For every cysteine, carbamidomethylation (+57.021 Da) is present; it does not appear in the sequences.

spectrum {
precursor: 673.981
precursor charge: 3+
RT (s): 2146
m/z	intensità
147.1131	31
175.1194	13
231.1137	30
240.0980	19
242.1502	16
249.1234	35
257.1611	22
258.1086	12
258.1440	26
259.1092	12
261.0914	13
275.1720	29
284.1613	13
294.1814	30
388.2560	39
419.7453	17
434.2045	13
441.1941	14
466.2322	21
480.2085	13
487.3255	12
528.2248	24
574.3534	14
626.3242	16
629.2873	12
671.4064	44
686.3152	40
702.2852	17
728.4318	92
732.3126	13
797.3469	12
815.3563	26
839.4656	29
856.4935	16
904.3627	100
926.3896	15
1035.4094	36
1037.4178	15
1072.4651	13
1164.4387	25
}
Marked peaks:
147.1131,y1
240.0980,EQ-H2O internal
242.1502,IQ internal
257.1611,y2-H2O
258.1086,EQ internal
258.1440,y2-NH3
261.0914,ME internal
275.1720,y2
284.1613,PSV internal
388.2560,y3
419.7453,y8-H2O²⁺
441.1941,b4
487.3255,y4
528.2248,b5
574.3534,y5
671.4064,y6
728.4318,y7
732.3126,b7
839.4656,y8-NH3
856.4935,y8
904.3627,b9
1035.4094,b10
1164.4387,b11
ID: AMTHSFGGDMEQGPSVIQK (prob. 0.99)
Modifications: none; Theoretical neutral mass: 2018.9190 Da; Bond coverage: 13 of 18; Residues whose order the peaks leave open: A1-H4, F6-G7, G8-D9

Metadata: Peptides were produced with trypsin as the protease. Frag. method: HCD.